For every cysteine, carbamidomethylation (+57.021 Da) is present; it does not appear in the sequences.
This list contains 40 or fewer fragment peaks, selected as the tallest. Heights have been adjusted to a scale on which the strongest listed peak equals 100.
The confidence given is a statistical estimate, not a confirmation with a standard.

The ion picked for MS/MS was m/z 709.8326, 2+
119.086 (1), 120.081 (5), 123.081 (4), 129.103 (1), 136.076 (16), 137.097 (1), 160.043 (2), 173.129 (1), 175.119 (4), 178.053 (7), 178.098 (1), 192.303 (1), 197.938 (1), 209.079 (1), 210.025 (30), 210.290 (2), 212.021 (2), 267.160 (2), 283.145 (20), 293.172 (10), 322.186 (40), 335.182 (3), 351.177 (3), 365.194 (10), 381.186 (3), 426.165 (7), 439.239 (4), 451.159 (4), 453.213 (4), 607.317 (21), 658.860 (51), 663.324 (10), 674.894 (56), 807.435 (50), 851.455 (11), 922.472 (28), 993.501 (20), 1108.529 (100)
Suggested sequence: YFDADTVGLDFR (prob. 0.99)
Modifications: none; Calculated mass: 1417.6514 Da; Error: -0.5 ppm; Explained intensity: 58%; Bonds covered: 7 of 11; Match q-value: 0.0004; Source protein: Aspartate aminotransferase (CHLRE_02g097900v5, A8I263); Location: 177-188; Organism: Chlamydomonas reinhardtii; Order taken from the database: Y1-F2, T6-V7, G8-D10
Identified fragments:
Imm-F 120.081
Imm-Y 136.076
y1+ 175.119
a2+ 283.145
y2+ 322.186
b3+ 426.165
y5+ 607.317
y7+ 807.435
y8+ 922.472
y9+ 993.501
y10+ 1108.529

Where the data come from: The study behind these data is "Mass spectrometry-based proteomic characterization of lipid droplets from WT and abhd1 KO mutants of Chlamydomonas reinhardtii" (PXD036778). Organism of origin: Chlamydomonas reinhardtii. The sample: material: isolated lipid droplets; treatment: nitrogen starvation; genotype: wild type. The digestion used trypsin. Recorded on Q Exactive HF.